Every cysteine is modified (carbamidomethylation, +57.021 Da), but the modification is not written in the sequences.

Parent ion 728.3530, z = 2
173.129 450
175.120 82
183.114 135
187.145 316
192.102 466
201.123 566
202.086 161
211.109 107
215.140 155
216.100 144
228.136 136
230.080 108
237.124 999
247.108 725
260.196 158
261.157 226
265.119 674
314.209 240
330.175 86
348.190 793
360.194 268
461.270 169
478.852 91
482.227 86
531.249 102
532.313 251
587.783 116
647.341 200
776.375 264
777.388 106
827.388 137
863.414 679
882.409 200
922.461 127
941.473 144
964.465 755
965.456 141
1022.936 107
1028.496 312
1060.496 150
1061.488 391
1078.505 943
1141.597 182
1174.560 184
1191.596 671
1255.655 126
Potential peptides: {"YTLNTSEDALSNK": 0.99}
Molecular formula: C61H98N16O25 | Theoretical neutral mass: 1454.6889 Da | Mass error: +1.7 ppm | Share of listed intensity explained: 77% | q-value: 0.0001 | Precursor neutral mass: 1454.691 Da | Order not fixed by the main ion series: Y1-T2, N12-K13
Interpreted peaks:
173.129 450 internal LS-CO
175.120 82 unknown
183.114 135 internal LS-H2O
187.145 316 internal TL-CO
192.102 466 unknown
201.123 566 internal LS
202.086 161 unknown
211.109 107 unknown
215.140 155 internal TL
216.100 144 internal NT
228.136 136 internal LN
230.080 108 unknown
237.124 999 a2
247.108 725 b2-H2O
260.196 158 unknown
261.157 226 y2
265.119 674 b2
314.209 240 unknown
330.175 86 y3-H2O
348.190 793 y3
360.194 268 b3-H2O
461.270 169 y4
478.852 91 unknown
482.227 86 unknown
531.249 102 y10-NH3^2
532.313 251 y5
587.783 116 y11-NH3^2
647.341 200 y6
776.375 264 y7
777.388 106 unknown
827.388 137 unknown
863.414 679 y8
882.409 200 unknown
922.461 127 unknown
941.473 144 unknown
964.465 755 y9
965.456 141 unknown
1022.936 107 unknown
1028.496 312 unknown
1060.496 150 y10-H2O
1061.488 391 y10-NH3
1078.505 943 y10
1141.597 182 unknown
1174.560 184 y11-NH3
1191.596 671 y11
1255.655 126 unknown

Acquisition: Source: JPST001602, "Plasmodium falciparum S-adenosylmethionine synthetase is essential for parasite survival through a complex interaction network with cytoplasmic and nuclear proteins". Sample conditions: organism: Plasmodium falciparum; strain: NF54; extract: streptavidin pull-down of biotinylated proteins; method: nanoLC-MS/MS Orbitrap Exploris 480 DDA positive mode. The proteins were cleaved with trypsin. Ion dissociation was performed by HCD.